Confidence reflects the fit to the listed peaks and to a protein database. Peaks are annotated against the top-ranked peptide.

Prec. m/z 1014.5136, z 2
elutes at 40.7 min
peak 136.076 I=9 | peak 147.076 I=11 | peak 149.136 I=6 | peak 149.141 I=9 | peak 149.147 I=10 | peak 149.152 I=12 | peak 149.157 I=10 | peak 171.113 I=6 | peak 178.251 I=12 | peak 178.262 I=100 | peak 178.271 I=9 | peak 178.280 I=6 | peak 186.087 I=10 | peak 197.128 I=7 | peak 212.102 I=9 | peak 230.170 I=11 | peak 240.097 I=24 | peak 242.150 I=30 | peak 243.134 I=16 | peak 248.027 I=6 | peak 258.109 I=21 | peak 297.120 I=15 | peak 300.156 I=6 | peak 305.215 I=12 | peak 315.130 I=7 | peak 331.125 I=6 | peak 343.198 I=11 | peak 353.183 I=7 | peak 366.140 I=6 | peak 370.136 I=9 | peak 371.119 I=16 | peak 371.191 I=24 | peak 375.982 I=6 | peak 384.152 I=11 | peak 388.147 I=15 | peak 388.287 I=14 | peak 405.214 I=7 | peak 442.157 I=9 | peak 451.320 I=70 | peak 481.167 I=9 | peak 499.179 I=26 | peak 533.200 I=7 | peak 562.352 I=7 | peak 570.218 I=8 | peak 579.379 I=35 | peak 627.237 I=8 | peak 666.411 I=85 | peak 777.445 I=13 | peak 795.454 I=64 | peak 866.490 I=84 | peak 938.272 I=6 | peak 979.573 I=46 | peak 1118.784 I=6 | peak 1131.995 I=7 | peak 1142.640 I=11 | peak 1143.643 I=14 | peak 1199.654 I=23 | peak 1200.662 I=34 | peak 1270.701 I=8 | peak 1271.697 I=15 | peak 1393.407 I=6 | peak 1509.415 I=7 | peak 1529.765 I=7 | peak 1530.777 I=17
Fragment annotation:
666.411,y_3
866.490,y_5
451.320,y_1
795.454,y_4
979.573,y_6
579.379,y_2
1200.662,y_8 iso1
242.150,b_3
240.097,internal EQ-H2O
371.191,b_4
1199.654,y_8
258.109,internal EQ
243.134,internal LE
297.120,internal EQG-H2O
388.147,internal QGSD
1143.643,y_7 iso1
777.445,y_4-H2O
305.215,cleaved tag
1142.640,y_7
343.198,a_4
186.087,internal QG
136.076,imm Y
1270.701,y_9
1529.765,y_12
353.183,b_4-H2O
315.130,internal EQG
562.352,y_2-NH3
405.214,internal AGYL
331.125,internal GSDA
171.113,internal GL
300.156,internal GLE
Call: AGLEQGSDAGYLAESQK[TMTpro]
Confidence: 99%
PTMs: a TMTpro tag on K17
Formula: C80[13C]7H139N21[15N]2O32
Monoisotopic mass: 2027.0132 Da
Precursor mass error: -0.3 ppm
Matched intensity: 64%
Backbone bonds with an ion: 12 of 16
Organism: Mus musculus

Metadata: The specimen is from Mus musculus. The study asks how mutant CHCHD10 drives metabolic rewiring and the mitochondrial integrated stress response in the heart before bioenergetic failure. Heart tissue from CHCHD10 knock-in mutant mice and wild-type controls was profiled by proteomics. Sample details: material: heart. Protein cleavage by trypsin. For these measurements the instrument was Orbitrap Fusion Lumos and fragmentation was done by HCD.